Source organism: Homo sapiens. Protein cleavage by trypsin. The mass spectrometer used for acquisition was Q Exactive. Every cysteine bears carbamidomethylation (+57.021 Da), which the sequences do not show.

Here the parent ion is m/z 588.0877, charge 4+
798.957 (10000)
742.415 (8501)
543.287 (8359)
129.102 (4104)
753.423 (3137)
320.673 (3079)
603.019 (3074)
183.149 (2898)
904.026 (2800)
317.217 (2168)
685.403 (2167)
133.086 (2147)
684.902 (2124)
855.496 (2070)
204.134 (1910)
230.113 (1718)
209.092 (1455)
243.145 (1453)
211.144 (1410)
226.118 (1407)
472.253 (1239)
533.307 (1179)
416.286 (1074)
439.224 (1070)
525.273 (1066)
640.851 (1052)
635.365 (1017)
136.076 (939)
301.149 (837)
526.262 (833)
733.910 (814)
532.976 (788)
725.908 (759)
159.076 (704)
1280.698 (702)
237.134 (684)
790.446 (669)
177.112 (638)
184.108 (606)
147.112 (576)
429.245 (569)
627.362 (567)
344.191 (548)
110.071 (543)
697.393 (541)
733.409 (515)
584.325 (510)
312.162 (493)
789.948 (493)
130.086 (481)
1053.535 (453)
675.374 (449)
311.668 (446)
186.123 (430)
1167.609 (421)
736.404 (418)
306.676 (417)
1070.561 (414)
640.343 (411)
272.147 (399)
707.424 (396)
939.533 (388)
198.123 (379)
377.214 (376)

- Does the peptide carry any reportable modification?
  No, there is none to report.

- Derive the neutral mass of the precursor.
  2348.322 Da = 4 × (m/z − 1.00728).

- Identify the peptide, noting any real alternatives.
  NKTGAAPIIDVVRSGYYKVLGK [0.99]

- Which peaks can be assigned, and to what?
  y1-H2O = 129.102 | y1-NH3 = 130.086 | Imm-Y = 136.076 | y1 = 147.112 | internal-TG = 159.076 | internal-PI-CO = 183.149 | y2-H2O = 186.123 | y2 = 204.134 | internal-PI = 211.144 | b2-NH3 = 226.118 | internal-TGA = 230.113 | b2 = 243.145 | b6++ = 272.147 | internal-TGAA = 301.149 | b7-H2O++ = 311.668 | b7-NH3++ = 312.162 | y3 = 317.217 | b7++ = 320.673 | b3 = 344.191 | b8++ = 377.214 | y4 = 416.286 | b5 = 472.253 | b6-H2O = 525.273 | b6-NH3 = 526.262 | y14+++ = 532.976 | y14+++ 13C = 533.307 | b6 = 543.287 | y16+++ = 603.019 | y11++ = 635.365 | b7 = 640.343 | y12++ = 684.902 | y12++ 13C = 685.403 | y13-H2O++ = 733.409 | y13-H2O++ 13C = 733.910 | b8-NH3 = 736.404 | y13++ = 742.415 | b8 = 753.423 | y14-H2O++ = 789.948 | y14-NH3++ = 790.446 | y14++ = 798.957 | y15++ = 855.496 | y16++ = 904.026

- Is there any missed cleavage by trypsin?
  The sequence shows 3: after K2, R13 and K18.

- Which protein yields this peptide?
  Large ribosomal subunit protein uL15 (RPL27A, P46776), residues 93 to 114.

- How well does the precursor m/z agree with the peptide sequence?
  That is an error of 0.0 ppm, since the calculated m/z is 588.0877.

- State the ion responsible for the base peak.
  The peak at m/z 798.957 is y14++: the last 14 residues (IDVVRSGYYKVLGK), charge 2+.